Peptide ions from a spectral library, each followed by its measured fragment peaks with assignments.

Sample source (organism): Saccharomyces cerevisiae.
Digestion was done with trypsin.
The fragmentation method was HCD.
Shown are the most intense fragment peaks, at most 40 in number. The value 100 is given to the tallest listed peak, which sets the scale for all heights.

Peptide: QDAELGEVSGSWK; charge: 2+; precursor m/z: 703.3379
m=101.071 h=12 [a(1)]
m=102.055 h=22 [immonium E]
m=110.072 h=7
m=129.102 h=15 [y(1)-H2O]
m=130.086 h=6 [y(1)-NH3]
m=136.076 h=9
m=147.114 h=10 [y(1)]
m=159.077 h=7
m=159.093 h=9 [immonium W]
m=175.119 h=18
m=198.088 h=10
m=201.088 h=19 [int. AE]
m=216.097 h=7 [a(2)]
m=226.083 h=10 [b(2)-H2O]
m=227.067 h=8 [b(2)-NH3]
m=244.093 h=19 [b(2)]
m=288.204 h=100
m=298.105 h=14 [b(3)-NH3]
m=315.131 h=13 [b(3)]
m=316.116 h=6 [int. DAE]
m=333.194 h=12 [y(2)]
m=420.226 h=9 [y(3)]
m=426.162 h=9 [b(4)-H2O]
m=427.151 h=15 [b(4)-NH3]
m=444.171 h=7 [b(4)]
m=477.254 h=8 [y(4)]
m=564.282 h=24 [y(5)]
m=611.302 h=7
m=639.328 h=11
m=663.352 h=17 [y(6)]
m=685.317 h=7
m=686.385 h=9
m=687.369 h=12
m=694.336 h=22 [p-H2O 2+]
m=725.315 h=7 [b(7)-H2O]
m=792.392 h=7 [y(7)]
m=849.413 h=60 [y(8)]
m=962.498 h=33 [y(9)]
m=1091.540 h=12 [y(10)]
m=1162.573 h=15 [y(11)]
Posterior probability: 99%

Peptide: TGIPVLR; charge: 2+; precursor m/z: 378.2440
m=104.054 h=3
m=110.072 h=6
m=120.081 h=11
m=129.103 h=22
m=130.066 h=3
m=130.087 h=8
m=131.082 h=3 [a(2)]
m=132.082 h=4
m=136.077 h=4
m=143.107 h=3
m=143.119 h=4
m=147.113 h=11
m=158.093 h=2 [y(1)-NH3]
m=159.079 h=12 [b(2)]
m=159.093 h=11
m=169.134 h=7 [int. PV-CO]
m=170.061 h=14
m=175.120 h=18 [y(1)]
m=186.124 h=2
m=197.128 h=9 [int. PV]
m=215.141 h=2
m=235.121 h=3
m=242.667 h=21 [y(4) 2+]
m=269.678 h=3
m=271.178 h=5 [y(2)-NH3]
m=278.155 h=7
m=288.204 h=8 [y(2)]
m=319.102 h=3
m=349.193 h=7
m=387.272 h=8 [y(3)]
m=401.289 h=3
m=435.274 h=4
m=448.259 h=3
m=467.300 h=6 [y(4)-NH3]
m=484.326 h=100 [y(4)]
m=534.345 h=4
m=538.352 h=4
m=571.313 h=4
m=631.397 h=13
m=654.434 h=6 [y(6)]
Posterior probability: 99%

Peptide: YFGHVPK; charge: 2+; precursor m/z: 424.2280
m=102.055 h=3
m=110.072 h=13 [immonium H]
m=120.082 h=17 [immonium F]
m=129.103 h=15 [y(1)-H2O]
m=130.087 h=8 [y(1)-NH3]
m=136.076 h=100 [immonium Y]
m=136.089 h=4
m=147.114 h=13 [y(1)]
m=159.114 h=4
m=167.095 h=4 [int. GH-CO]
m=175.120 h=2
m=183.151 h=2
m=187.107 h=2
m=195.089 h=12 [int. GH]
m=207.113 h=4
m=209.140 h=3 [int. HV-CO]
m=226.157 h=4 [y(2)-H2O]
m=237.135 h=4 [int. HV]
m=244.167 h=17 [y(2)]
m=283.146 h=19 [a(2)]
m=289.146 h=3
m=294.158 h=26 [int. GHV]
m=342.159 h=15 [int. FGH]
m=343.237 h=5 [y(3)]
m=365.194 h=3
m=389.211 h=3
m=413.234 h=6
m=441.224 h=12 [int. FGHV]
m=442.234 h=3
m=471.328 h=3
m=478.227 h=3
m=502.306 h=3
m=505.219 h=4 [b(4)]
m=537.317 h=15 [y(5)]
m=576.298 h=4 [a(5)]
m=604.288 h=4 [b(5)]
m=656.444 h=3
m=660.375 h=4
m=684.387 h=11 [y(6)]
m=747.403 h=6
Posterior probability: 99%